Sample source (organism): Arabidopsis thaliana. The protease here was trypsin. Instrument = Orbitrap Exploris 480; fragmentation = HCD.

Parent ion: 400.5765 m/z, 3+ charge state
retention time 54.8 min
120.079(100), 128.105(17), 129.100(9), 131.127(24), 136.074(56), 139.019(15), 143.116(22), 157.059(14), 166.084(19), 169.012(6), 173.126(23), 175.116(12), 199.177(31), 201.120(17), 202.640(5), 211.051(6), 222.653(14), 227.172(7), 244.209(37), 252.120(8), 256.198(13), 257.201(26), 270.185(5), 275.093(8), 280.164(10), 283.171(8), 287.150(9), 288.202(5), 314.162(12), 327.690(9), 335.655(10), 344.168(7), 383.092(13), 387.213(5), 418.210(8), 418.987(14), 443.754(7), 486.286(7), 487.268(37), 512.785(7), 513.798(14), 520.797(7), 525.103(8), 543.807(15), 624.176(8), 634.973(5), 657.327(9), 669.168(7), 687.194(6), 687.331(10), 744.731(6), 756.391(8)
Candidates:
* LLSLVDDIRR 0.99
Calculated mass: 1198.7034 Da
Mass error: +3.6 ppm
Bond coverage: 7 of 9
Residues whose order the peaks leave open: V5-D6, I8-R9
Peaks accounted for: 487.268: y8++; 199.177: a2; 543.807: y9++; 222.653: y3++; 175.116: y1; 280.164: y4++; 657.327: y5-NH3; 756.391: y6-NH3; 227.172: b2; 443.754: y7++; 387.213: y6++